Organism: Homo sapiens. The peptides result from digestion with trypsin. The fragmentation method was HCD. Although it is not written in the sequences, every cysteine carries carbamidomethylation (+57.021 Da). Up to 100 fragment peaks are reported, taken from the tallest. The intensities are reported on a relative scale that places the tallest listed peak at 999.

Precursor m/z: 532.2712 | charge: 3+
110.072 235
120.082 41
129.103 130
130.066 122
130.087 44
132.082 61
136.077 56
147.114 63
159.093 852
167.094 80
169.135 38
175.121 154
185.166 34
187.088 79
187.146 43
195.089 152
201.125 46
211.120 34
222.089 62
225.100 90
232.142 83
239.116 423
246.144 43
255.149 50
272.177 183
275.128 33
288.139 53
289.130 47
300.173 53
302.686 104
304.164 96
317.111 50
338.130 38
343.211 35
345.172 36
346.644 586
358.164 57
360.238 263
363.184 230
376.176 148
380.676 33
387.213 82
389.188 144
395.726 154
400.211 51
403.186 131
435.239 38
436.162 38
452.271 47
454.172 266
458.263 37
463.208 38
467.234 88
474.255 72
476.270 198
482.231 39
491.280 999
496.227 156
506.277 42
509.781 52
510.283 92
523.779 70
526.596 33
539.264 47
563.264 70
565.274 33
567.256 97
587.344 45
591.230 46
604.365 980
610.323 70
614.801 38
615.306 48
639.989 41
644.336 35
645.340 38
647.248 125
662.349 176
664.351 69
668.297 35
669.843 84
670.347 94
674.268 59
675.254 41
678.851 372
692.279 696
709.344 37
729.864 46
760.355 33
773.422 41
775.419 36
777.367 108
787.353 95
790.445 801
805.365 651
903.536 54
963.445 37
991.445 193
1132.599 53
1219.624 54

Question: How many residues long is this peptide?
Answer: Length: 13 residues.

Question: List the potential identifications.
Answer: THHSNDIWIMGRK - very high

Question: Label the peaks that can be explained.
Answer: 147.114 -> y1, 360.238 -> y3, 491.280 -> y4, 246.144 -> y4 2+, 604.365 -> y5, 302.686 -> y5 2+, 790.445 -> y6, 395.726 -> y6 2+, 903.536 -> y7, 452.271 -> y7 2+, 509.781 -> y8 2+, 1132.599 -> y9, 1219.624 -> y10, 610.323 -> y10 2+, 678.851 -> y11 2+, 239.116 -> b2, 376.176 -> b3, 463.208 -> b4, 289.130 -> b5 2+, 692.279 -> b6, 346.644 -> b6 2+, 805.365 -> b7, 403.186 -> b7 2+, 991.445 -> b8, 496.227 -> b8 2+, 129.103 -> y1-H2O, 130.087 -> y1-NH3, 343.211 -> y3-NH3, 474.255 -> y4-NH3, 773.422 -> y6-NH3, 387.213 -> y6-NH3 2+, 669.843 -> y11-H2O 2+, 358.164 -> b3-H2O, 674.268 -> b6-H2O, 675.254 -> b6-NH3, 338.130 -> b6-NH3 2+, 787.353 -> b7-H2O, 211.120 -> a2, 777.367 -> a7, 963.445 -> a8, 526.596 -> parent-NH3 3+, 225.100 -> int HS, 272.177 -> int IW-CO, 275.128 -> int HH, 300.173 -> int IW, 317.111 -> int SND, 345.172 -> int MGR, 454.172 -> int HSND, 110.072 -> imm H, 159.093 -> imm W, 670.347 -> y11-H2O 2+ 13C

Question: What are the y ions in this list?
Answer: y1, y3, y4, y5, y6, y7, y8, y9, y10 and y11.

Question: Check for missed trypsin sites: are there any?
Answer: Missed sites: 1, after R12.

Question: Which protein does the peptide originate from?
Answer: Purine nucleoside phosphorylase LACC1 (LACC1, Q8IV20), residues 248 to 260.

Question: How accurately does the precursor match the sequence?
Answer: By calculation the m/z is 532.2684, which means an error of +5.2 ppm.